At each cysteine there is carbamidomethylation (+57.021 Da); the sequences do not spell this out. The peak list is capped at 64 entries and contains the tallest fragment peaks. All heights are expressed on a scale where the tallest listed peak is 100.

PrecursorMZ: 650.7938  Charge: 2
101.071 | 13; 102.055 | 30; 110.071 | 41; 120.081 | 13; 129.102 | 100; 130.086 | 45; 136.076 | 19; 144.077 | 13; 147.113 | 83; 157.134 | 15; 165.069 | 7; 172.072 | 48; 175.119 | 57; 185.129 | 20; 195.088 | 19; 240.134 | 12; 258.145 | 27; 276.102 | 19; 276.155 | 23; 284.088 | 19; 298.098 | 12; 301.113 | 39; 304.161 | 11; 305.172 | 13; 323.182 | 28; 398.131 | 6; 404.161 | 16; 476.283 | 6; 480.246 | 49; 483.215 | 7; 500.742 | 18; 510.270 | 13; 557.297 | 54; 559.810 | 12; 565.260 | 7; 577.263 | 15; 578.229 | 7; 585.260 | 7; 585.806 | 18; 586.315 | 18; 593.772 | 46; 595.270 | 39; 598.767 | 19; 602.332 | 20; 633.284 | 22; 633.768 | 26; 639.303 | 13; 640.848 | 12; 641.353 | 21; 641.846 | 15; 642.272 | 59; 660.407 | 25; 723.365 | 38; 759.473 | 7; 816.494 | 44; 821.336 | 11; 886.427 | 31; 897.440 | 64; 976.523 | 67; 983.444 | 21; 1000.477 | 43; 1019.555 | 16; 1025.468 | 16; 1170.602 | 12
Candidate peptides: {"NGENYKDGFEK": "99%"}
Mods: none | Chemical formula: C56H81N15O21 | Calculated mass: 1299.5731 Da | Backbone bonds with an ion: 9 of 10 | Order not fixed by the main ion series: G8-F9
Peak labels: 102.055 Imm-E | 120.081 Imm-F | 129.102 y1-H2O | 130.086 y1-NH3 | 136.076 Imm-Y | 144.077 a2 | 147.113 y1 | 172.072 b2 | 258.145 y2-H2O | 276.155 y2 | 284.088 b3-NH3 | 301.113 b3 | 398.131 b4-NH3 | 480.246 y4 | 500.742 y8++ | 565.260 y9++ | 577.263 y5-H2O | 585.260 y10-NH3++ | 593.772 y10++ | 595.270 y5 | 642.272 parent-NH3++ | 723.365 y6 | 821.336 b7 | 886.427 y7 | 983.444 y8-NH3 | 1000.477 y8
Probable co-eluting peptide: KGHCGVAISTIR/2 at m/z 649.85, with 175.119 y1 | 323.182 b3 | 476.283 y4 | 483.215 b4 | 639.303 b6 | 660.407 y6 | 759.473 y7 | 816.494 y8 | 976.523 y9 | 1170.602 y11

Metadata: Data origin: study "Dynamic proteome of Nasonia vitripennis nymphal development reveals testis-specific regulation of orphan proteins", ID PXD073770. The material is from Nasonia vitripennis. Enzymatic digestion was performed using trypsin. Measurements were performed with Q Exactive HF as the instrument.